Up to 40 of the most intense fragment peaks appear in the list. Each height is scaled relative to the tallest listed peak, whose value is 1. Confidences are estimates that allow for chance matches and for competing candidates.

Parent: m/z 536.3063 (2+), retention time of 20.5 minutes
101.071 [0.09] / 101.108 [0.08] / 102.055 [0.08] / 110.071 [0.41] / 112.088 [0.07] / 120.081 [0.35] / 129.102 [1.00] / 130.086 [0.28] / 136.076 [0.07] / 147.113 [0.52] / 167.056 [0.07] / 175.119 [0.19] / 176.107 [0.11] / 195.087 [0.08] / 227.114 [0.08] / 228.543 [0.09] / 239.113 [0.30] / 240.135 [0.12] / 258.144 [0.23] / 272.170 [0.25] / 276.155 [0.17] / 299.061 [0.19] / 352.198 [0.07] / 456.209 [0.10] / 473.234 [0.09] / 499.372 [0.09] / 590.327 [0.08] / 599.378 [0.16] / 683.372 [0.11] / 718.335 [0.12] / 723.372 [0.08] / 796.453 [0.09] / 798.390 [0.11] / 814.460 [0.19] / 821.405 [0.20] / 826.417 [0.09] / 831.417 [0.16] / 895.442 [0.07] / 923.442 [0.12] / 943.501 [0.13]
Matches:
- KETNPLIEK	0.99
Modified residues: none | Calculated monoisotopic mass: 1070.5972 Da | Mass error: +0.8 ppm | Intensity explained: 48% | Bond coverage: 6 of 8 | Measured neutral mass: 1070.598 Da
Assigned peaks:
a1: 101.108
immonium E: 102.055
y1-H2O: 129.102
y1-NH3: 130.086
y1: 147.113
b2-H2O: 240.135
b2: 258.144
y2: 276.155
b4-NH3: 456.209
b4: 473.234
y5: 599.378
b6: 683.372
b7: 796.453
y7: 814.460
y8: 943.501

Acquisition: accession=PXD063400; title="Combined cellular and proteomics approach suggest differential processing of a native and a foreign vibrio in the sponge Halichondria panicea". Experimental condition: organism: Halichondria panicea; material: dissociated sponge cells. Proteolytic enzyme: trypsin. Precursors were fragmented using HCD; instrument: Q Exactive Plus.